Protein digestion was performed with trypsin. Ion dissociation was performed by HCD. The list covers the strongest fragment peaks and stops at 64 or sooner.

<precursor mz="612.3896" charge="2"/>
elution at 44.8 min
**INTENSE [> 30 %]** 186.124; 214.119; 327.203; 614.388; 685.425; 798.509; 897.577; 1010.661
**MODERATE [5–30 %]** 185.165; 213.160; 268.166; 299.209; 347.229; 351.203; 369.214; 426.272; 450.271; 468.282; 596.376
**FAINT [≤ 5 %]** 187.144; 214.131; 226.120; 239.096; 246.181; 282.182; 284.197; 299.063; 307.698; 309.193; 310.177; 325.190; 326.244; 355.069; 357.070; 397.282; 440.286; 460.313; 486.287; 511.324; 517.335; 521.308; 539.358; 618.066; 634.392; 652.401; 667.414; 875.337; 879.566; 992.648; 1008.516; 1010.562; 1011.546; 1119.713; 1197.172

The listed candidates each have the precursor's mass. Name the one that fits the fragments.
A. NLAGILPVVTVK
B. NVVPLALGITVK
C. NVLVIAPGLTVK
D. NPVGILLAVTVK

Best fit: C

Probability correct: 99%
Labelled peaks: a2 at 186.124, y6 at 614.388, b2 at 214.119, y8 at 798.509, b3 at 327.203, y10 at 1010.661, y9 at 897.577, y7 at 685.425, int(VL) at 213.160, b4 at 426.272, int(VL-CO) at 185.165, y3 at 347.229, int(PGL) at 268.166, int(PGLT) at 369.214, a3 at 299.209, int(PGLTV) at 468.282, y6-H2O at 596.376, y7-H2O at 667.414, b3-NH3 at 310.177, int(LVI) at 326.244, y6++ at 307.698, y9-H2O++ at 440.286, int(LVIA) at 397.282, b3-H2O at 309.193, int(IAP) at 282.182, y5 at 517.335, int(VIA) at 284.197, y10-H2O at 992.648, y2 at 246.181, b5 at 539.358, y4 at 460.313, y9-H2O at 879.566, int(APG) at 226.120